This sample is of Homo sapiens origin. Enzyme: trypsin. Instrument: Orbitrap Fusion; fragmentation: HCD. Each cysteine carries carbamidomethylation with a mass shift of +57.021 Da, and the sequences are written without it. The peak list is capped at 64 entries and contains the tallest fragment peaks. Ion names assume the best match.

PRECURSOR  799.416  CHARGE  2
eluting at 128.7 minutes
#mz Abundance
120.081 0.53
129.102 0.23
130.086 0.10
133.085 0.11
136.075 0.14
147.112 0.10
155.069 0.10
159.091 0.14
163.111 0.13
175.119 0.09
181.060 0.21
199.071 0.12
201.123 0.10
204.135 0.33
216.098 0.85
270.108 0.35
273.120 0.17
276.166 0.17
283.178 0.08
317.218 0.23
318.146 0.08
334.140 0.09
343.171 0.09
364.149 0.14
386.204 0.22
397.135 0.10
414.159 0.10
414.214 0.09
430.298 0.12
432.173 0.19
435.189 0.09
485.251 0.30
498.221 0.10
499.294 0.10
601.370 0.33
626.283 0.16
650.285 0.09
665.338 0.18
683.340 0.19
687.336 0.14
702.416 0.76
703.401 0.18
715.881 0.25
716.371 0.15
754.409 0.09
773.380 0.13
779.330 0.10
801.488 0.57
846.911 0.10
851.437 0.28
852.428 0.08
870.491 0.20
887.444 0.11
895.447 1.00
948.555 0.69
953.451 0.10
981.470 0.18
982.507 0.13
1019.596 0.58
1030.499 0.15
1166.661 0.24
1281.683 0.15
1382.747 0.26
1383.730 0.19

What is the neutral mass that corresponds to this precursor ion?
Evaluating 2 × (m/z − 1.00728) gives 1596.817 Da.

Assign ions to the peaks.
[(216.098, "b2"), (702.416, "y7"), (948.555, "y9"), (1019.596, "y10"), (801.488, "y8"), (120.081, "imm. F"), (204.135, "y2"), (601.370, "y6"), (1382.747, "y13"), (1166.661, "y11"), (129.102, "y1-H2O"), (317.218, "y3"), (386.204, "int(TGNL)"), (432.173, "b4"), (273.120, "int(TGN)"), (1281.683, "y12"), (364.149, "int(TDF)"), (430.298, "y4"), (199.071, "b2-NH3"), (130.086, "y1-NH3"), (147.112, "y1"), (414.159, "b4-H2O"), (779.330, "b7-H2O"), (201.123, "int(VT)"), (334.140, "int(DFA)"), (435.189, "int(TDFA)"), (650.285, "b6")]

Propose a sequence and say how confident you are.
SQTDFAFVTGNLIGK
Estimated probability: 99%
Alternatives: none in contention

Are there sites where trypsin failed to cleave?
There are none.

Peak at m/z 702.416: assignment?
m/z 702.416 is identified as y7, representing the last 7 residues (TGNLIGK), charge 1+.

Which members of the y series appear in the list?
y1, y2, y3, y4, y6, y7, y8, y9, y10, y11, y12 and y13.